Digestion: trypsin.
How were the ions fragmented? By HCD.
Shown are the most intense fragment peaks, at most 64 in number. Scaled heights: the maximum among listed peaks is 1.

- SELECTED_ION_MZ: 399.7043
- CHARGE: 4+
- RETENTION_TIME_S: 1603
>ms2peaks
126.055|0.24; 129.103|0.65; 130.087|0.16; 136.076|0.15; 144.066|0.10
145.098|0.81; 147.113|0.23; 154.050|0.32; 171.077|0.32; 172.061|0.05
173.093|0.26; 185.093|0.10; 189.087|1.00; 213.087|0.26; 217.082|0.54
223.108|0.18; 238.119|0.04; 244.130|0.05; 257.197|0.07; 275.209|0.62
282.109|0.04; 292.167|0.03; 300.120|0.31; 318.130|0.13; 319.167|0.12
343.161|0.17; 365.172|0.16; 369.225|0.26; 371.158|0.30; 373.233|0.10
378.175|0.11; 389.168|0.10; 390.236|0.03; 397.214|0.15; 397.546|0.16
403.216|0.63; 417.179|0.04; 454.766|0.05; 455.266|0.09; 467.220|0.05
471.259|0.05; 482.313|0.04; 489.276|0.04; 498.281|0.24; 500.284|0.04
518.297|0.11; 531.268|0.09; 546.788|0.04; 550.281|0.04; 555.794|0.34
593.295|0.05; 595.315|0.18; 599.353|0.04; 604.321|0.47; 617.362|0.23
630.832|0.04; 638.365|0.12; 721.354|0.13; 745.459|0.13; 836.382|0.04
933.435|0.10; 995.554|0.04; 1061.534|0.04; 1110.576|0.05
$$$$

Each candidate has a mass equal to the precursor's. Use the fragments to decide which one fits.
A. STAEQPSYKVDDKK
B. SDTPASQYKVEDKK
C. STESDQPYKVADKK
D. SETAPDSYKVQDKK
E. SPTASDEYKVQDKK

D; SETAPDSYKVQDKK.

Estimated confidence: 0.99
Fragment annotation: {"y1+": 147.11, "y2+": 275.21, "y3+": 390.24, "y4+": 518.30, "y5+": 617.36, "y6+": 745.46, "y6++": 373.23, "y7++": 454.77, "y8+": 995.55, "y8++": 498.28, "y9+": 1110.58, "y9++": 555.79, "y10++": 604.32, "y10+++": 403.22, "b2+": 217.08, "b3+": 318.13, "b4+": 389.17, "y1-H2O+": 129.10, "y1-NH3+": 130.09, "y2-H2O+": 257.20, "y4-H2O+": 500.28, "y5-H2O+": 599.35, "y8-H2O++": 489.28, "y9-H2O++": 546.79, "y10-H2O++": 595.32, "y11-H2O++": 630.83, "b3-H2O+": 300.12, "b4-H2O+": 371.16, "a2+": 189.09, "int(TA-CO)": 145.10, "int(TA)": 173.09, "int(PD-CO)": 185.09, "int(PD)": 213.09, "int(DK)": 244.13, "int(YK)": 292.17, "int(VQD)": 343.16, "int(KVQD)": 471.26, "immonium Y": 136.08}